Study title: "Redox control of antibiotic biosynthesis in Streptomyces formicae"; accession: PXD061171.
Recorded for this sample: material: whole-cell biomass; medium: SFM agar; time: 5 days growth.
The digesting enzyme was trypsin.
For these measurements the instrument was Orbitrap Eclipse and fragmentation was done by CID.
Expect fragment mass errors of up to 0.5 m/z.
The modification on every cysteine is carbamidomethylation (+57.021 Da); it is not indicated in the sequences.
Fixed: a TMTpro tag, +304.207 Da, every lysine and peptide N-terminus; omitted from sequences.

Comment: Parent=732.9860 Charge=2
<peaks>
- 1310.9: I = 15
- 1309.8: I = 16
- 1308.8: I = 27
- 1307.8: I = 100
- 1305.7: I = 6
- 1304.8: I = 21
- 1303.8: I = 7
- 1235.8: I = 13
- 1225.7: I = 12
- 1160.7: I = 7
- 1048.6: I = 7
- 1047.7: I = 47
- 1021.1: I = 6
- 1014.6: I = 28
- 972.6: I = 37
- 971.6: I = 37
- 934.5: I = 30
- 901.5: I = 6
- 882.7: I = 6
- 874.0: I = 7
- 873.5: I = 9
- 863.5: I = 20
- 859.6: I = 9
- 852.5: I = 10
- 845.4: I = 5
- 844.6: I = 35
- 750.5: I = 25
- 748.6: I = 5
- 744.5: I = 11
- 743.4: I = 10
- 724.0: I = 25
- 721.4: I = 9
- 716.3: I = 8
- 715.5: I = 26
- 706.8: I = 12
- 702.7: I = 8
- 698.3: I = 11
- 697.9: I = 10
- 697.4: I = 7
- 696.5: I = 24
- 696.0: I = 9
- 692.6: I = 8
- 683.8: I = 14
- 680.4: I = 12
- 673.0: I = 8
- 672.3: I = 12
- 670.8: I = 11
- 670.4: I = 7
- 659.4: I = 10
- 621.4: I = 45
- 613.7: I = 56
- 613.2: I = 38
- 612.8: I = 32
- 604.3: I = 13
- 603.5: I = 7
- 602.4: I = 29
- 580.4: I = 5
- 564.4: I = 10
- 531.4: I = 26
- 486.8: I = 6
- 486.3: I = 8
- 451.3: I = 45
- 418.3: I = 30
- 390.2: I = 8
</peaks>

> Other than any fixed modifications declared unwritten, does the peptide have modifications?
No, none to report.

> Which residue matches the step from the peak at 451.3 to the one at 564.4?
Here the gap is 113.1, a match for leucine or isoleucine (L/I) with its residue mass of 113.1.

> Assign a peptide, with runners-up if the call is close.
LLALEGLK
Assignment confidence: high, 99%

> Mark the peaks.
390.2 a_1; 418.3 b_1; 451.3 y_1; 531.4 b_2; 564.4 y_2; 602.4 b_3; 604.3 y_3-NH3; 621.4 y_3; 715.5 b_4; 716.3 b_4 iso1; 724.0 precursor-H2O++; 750.5 y_4; 844.6 b_5; 863.5 y_5; 901.5 b_6; 934.5 y_6; 1014.6 b_7; 1047.7 y_7; 1048.6 y_7 iso1